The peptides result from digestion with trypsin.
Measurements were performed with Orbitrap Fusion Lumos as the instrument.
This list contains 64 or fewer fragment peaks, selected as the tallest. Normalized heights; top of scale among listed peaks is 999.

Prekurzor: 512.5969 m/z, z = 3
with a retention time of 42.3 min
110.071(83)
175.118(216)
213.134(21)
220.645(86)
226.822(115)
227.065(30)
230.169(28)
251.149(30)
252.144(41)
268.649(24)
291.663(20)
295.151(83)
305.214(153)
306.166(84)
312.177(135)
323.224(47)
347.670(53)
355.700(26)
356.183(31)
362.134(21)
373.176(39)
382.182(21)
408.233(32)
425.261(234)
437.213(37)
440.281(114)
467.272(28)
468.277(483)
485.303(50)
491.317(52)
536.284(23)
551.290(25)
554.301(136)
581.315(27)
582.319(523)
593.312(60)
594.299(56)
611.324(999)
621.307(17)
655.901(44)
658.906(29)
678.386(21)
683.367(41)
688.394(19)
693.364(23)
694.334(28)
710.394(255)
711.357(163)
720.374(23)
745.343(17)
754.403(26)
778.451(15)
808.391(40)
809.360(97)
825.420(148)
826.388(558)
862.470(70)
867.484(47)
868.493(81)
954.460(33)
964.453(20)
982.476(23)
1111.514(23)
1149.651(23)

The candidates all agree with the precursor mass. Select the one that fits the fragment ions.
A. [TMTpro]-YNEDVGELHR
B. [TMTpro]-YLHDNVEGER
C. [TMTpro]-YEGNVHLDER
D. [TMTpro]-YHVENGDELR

A.

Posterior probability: 0.99
Marked peaks: y1 (175.118), y2 (312.177), y3 (425.261), y3^2 (213.134), y4 (554.301), y5 (611.324), y5^2 (306.166), y6 (710.394), y6^2 (355.700), y7 (825.420), y8 (954.460), b1 (468.277), b2 (582.319), b3 (711.357), b4 (826.388), b6 (982.476), b7 (1111.514), y2-17 (295.151), y3-17 (408.233), y4-18^2 (268.649), y5-18 (593.312), y5-17 (594.299), b3-17 (694.334), b4-17 (809.360), a1 (440.281), a3 (683.367), internal LH (251.149), internal GELH (437.213), H immonium (110.071), cleaved tag (305.214)